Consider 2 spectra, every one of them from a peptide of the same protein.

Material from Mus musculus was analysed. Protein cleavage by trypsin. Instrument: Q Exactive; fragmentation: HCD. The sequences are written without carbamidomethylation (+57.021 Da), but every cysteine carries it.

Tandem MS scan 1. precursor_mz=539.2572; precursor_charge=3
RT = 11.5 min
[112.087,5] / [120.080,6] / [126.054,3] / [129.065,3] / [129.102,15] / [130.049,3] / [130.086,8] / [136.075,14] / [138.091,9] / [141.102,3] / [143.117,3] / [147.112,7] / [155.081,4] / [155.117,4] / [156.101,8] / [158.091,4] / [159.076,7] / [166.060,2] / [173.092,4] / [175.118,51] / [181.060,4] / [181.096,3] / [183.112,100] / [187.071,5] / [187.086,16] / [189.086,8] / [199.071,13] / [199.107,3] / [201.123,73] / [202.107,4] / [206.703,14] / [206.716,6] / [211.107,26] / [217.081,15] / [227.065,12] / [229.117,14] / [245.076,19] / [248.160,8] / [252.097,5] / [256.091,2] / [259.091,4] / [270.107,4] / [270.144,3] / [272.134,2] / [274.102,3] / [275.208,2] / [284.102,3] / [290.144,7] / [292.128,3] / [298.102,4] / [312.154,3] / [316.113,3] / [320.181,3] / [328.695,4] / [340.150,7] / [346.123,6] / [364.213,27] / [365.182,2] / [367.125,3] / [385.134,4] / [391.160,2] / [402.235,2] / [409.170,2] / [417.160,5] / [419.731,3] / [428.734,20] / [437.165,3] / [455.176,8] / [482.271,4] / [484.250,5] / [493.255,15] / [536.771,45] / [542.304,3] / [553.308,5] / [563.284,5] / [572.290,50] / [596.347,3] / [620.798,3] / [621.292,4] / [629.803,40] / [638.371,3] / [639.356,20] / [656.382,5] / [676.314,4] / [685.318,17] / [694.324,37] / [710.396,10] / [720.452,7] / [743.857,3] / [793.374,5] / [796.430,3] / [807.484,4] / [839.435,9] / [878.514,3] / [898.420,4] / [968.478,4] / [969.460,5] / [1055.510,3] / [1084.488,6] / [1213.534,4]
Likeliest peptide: EVEDASEEAPLRDR (0.99)
Ion assignments: 201.123 a2, 175.118 y1, 572.290 y10^2, 536.771 y9^2, 629.803 y11^2, 694.324 y12^2, 364.213 y6^2, 211.107 b2-H2O, 428.734 y7^2, 639.356 y5-NH3, 245.076 internal ED, 685.318 y12-H2O^2, 493.255 y8^2, 217.081 internal SE, 229.117 b2, 199.071 internal SE-H2O, 227.065 internal ED-H2O, 710.396 y6-NH3, 839.435 y7-NH3, 455.176 b4-H2O, 189.086 internal SE-CO, 340.150 b3-H2O, 290.144 y2, 159.076 internal AS, 346.123 internal SEE, 417.160 internal ASEE, 484.250 y8-H2O^2, 112.087 immonium R-NH3, 187.071 internal DA, 656.382 y5, 563.284 y10-H2O^2, 298.102 internal EDA-H2O, 158.091 y1-NH3, 621.292 y11-NH3^2, 328.695 y5^2, 968.478 y8-NH3, 259.091 internal EE, 482.271 internal PLRD, 419.731 y7-H2O^2, 620.798 y11-H2O^2, 743.857 y13^2, 320.181 y5-NH3^2, 638.371 y5-H2O, 1055.510 y9-NH3, 316.113 internal EDA, 542.304 y4-NH3, 274.102 internal DAS, 256.091 internal DAS-H2O, 272.134 y2-H2O

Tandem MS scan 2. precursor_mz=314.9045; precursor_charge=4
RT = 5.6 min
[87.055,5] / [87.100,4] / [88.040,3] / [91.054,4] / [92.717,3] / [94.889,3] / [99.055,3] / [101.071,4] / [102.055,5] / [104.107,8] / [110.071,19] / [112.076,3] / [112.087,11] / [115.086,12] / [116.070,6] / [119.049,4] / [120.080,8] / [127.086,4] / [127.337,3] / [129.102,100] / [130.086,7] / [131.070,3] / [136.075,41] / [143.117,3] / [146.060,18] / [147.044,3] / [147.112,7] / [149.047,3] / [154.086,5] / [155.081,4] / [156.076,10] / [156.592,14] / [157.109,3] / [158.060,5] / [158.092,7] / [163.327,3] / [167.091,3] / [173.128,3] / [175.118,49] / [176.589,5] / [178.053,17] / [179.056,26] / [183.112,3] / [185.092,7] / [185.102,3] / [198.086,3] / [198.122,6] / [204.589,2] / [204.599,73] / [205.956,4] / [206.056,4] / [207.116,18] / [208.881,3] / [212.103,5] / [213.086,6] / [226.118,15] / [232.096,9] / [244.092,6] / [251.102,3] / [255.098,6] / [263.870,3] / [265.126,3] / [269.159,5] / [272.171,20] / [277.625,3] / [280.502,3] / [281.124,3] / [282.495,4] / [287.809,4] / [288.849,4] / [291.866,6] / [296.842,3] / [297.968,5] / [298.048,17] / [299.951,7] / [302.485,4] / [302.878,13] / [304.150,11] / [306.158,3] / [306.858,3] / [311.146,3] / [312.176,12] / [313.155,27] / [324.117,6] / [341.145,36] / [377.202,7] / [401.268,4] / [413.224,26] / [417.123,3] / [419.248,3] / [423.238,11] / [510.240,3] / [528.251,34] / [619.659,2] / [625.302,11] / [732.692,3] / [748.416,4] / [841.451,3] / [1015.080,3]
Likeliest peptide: PQDYKPDTHR (0.99)
Ion assignments: 175.118 y1, 136.075 immonium Y, 341.145 b3, 528.251 y4, 313.155 y5^2, 413.224 y3, 110.071 immonium H, 207.116 y3^2, 226.118 b2, 156.592 y2^2, 312.176 y2, 304.150 y5-H2O^2, 625.302 y5, 112.087 immonium R-NH3, 158.092 y1-NH3, 377.202 y6^2, 324.117 b3-NH3, 198.122 a2, 101.071 immonium Q, 510.240 y4-H2O, 306.158 y7^3, 157.109 y1-H2O, 88.040 immonium D

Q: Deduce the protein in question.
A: Sarcalumenin (Srl, Q7TQ48).

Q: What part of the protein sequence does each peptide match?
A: EVEDASEEAPLRDR (21-34), PQDYKPDTHR (294-303).

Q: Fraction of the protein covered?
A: Of the 472 residues in the protein, the peptides cover 24, or 5%.